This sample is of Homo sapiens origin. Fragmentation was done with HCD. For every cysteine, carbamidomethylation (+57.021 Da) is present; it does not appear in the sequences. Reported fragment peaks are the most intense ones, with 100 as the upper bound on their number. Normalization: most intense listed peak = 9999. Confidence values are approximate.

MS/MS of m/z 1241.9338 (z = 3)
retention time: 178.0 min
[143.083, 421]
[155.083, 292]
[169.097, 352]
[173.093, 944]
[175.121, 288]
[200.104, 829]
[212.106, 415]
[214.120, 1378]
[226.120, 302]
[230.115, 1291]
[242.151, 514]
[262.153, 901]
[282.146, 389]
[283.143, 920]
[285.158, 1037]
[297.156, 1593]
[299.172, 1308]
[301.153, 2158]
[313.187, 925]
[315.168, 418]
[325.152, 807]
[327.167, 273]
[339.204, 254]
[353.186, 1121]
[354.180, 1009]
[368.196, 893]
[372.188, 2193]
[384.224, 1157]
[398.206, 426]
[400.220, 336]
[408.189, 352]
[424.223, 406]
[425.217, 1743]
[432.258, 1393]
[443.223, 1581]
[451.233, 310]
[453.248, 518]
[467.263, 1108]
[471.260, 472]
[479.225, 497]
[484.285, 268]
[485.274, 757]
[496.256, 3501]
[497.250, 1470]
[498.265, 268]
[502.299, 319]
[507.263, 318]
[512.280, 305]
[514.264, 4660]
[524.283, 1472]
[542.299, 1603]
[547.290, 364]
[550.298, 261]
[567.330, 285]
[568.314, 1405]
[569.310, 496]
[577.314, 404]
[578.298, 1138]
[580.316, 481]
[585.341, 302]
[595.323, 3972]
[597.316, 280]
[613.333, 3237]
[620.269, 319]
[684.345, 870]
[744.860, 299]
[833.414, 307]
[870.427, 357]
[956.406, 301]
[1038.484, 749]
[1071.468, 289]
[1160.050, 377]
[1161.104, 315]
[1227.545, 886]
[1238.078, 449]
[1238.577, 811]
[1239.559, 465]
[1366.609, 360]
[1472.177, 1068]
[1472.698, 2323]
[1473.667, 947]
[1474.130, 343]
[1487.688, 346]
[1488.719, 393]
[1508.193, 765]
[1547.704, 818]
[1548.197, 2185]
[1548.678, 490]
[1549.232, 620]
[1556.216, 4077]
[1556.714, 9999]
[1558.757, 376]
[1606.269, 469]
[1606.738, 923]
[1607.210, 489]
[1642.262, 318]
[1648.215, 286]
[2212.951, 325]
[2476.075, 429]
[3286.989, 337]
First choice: AAATQAVPAPNQQPEVFCN(deam)QIFINNEWHDAVSR
P(correct): 0.30
Could also be: AAATQAVPAPNQQPEVFCNQ(deam)IFINNEWHDAVSR (0.20); AAATQAVPAPN(deam)QQPEVFCNQIFINNEWHDAVSR (0.20); AAATQAVPAPNQ(deam)QPEVFCNQIFINNEWHDAVSR (0.15)
Positional isomers that this scan does not fully resolve.
Protein match: Aldehyde dehydrogenase, mitochondrial (ALDH2, P05091)
Residues: 19-51
Organism: Homo sapiens
Assigned peaks (best match): [(143.083, "b2"), (175.121, "y1"), (214.120, "b3"), (262.153, "y2"), (283.143, "int. APN"), (297.156, "b4-H2O"), (299.172, "int. QAV"), (301.153, "int. ATQ"), (315.168, "b4"), (339.204, "int. AVPA"), (354.180, "int. QQP"), (372.188, "int. AATQ"), (400.220, "int. TQAV"), (425.217, "b5-H2O"), (432.258, "y4"), (443.223, "b5"), (496.256, "b6-H2O"), (514.264, "b6"), (547.290, "y5"), (585.341, "a7"), (595.323, "b7-H2O"), (613.333, "b7"), (684.345, "y6"), (870.427, "y7"), (1227.545, "y10"), (1238.577, "y20++"), (1366.609, "y22++"), (1472.177, "y24++"), (1487.688, "y12"), (1547.704, "y26-NH3++"), (1548.197, "y26-NH3++ M+1"), (1556.216, "y26++"), (1556.714, "y26++ M+1")]